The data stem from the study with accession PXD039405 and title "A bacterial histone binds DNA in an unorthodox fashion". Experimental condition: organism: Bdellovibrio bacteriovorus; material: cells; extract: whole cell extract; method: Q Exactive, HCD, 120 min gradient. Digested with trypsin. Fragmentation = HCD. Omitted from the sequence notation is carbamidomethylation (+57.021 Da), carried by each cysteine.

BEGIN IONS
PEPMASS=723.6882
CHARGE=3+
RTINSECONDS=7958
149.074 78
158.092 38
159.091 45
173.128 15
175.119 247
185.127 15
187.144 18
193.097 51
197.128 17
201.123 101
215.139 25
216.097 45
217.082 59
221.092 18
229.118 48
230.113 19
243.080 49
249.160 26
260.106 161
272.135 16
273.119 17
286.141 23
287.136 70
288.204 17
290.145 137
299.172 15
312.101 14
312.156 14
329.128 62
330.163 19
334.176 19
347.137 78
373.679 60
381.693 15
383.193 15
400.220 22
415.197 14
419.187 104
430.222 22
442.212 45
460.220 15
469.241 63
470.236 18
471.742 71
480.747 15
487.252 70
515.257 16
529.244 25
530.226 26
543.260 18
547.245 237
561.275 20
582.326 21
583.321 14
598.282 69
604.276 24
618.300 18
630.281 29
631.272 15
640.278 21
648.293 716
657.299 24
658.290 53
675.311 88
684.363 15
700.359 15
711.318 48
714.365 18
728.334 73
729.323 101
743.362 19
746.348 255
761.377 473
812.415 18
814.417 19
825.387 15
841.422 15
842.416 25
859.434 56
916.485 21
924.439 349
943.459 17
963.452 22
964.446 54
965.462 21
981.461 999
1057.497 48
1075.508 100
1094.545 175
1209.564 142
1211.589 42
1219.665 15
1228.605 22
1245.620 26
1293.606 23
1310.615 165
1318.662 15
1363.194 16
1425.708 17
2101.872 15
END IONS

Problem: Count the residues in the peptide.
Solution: It has 19 residues.

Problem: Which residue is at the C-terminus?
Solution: The residue is arginine (R).

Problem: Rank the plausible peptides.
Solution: MQSITNALTDLGYLTQEDR
Confidence in the match: 0.99

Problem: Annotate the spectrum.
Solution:
| m/z | ion |
|---|---|
| 175.119 | y1 |
| 290.145 | y2 |
| 419.187 | y3 |
| 547.245 | y4 |
| 648.293 | y5 |
| 761.377 | y6 |
| 924.439 | y7 |
| 981.461 | y8 |
| 1094.545 | y9 |
| 1209.564 | y10 |
| 1310.615 | y11 |
| 260.106 | b2 |
| 347.137 | b3 |
| 460.220 | b4 |
| 675.311 | b6 |
| 746.348 | b7 |
| 859.434 | b8 |
| 1075.508 | b10 |
| 1245.620 | b12 |
| 158.092 | y1-NH3 |
| 272.135 | y2-H2O |
| 273.119 | y2-NH3 |
| 630.281 | y5-H2O |
| 631.272 | y5-NH3 |
| 743.362 | y6-H2O |
| 963.452 | y8-H2O |
| 243.080 | b2-NH3 |
| 329.128 | b3-H2O |
| 442.212 | b4-H2O |
| 543.260 | b5-H2O |
| 657.299 | b6-H2O |
| 658.290 | b6-NH3 |
| 728.334 | b7-H2O |
| 729.323 | b7-NH3 |
| 841.422 | b8-H2O |
| 943.459 | b9-NH3 |
| 1057.497 | b10-H2O |
| 173.128 | internal-SI-CO |
| 185.127 | internal-AL |
| 187.144 | internal-IT-CO |
| 193.097 | internal-GY-CO |
| 197.128 | internal-IT-H2O |
| 201.123 | internal-SI |
| 215.139 | internal-IT |
| 216.097 | internal-QS |
| 217.082 | internal-TD |
| 221.092 | internal-GY |
| 229.118 | internal-DL |
| 230.113 | internal-TQ |
| 286.141 | internal-DLG |
| 287.136 | internal-TNA |
| 299.172 | internal-NAL |
| 312.156 | internal-LTD-H2O |
| 330.163 | internal-LTD |
| 334.176 | internal-LGY |
| 400.220 | internal-ITNA |